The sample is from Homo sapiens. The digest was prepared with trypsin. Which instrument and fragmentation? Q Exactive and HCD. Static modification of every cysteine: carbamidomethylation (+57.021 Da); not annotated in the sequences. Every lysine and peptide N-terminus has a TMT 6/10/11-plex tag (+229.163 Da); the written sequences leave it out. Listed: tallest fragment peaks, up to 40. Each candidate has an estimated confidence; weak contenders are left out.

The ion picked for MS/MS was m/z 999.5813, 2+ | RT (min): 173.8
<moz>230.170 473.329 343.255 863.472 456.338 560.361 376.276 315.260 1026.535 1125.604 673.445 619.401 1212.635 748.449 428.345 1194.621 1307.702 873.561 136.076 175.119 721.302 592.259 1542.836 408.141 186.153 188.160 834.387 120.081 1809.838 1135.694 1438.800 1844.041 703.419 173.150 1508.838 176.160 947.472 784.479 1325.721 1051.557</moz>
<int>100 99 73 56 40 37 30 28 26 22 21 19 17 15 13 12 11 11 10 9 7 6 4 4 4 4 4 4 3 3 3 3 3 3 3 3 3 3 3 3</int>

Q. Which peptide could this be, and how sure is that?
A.
1. LIYEDYVSILSPK, probability 0.99

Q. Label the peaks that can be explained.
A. whole tag 230.170; y2 473.329; b1 343.255; b5 863.472; b2 456.338; y3 560.361; y1 376.276; a1 315.260; b6 1026.535; b7 1125.604; y4 673.445; b3 619.401; b8 1212.635; b4 748.449; a2 428.345; b8-H2O 1194.621; b9-H2O 1307.702; y6 873.561; Y immonium 136.076; y11 1542.836; int(YED) 408.141; y8 1135.694; b10 1438.800; b9 1325.721

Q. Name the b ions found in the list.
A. b1, b2, b3, b4, b5, b6, b7, b8, b9 and b10.

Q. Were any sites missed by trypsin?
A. None.

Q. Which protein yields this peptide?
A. Regulator of G-protein signaling 19 (RGS19, P49795), residues 141 to 153.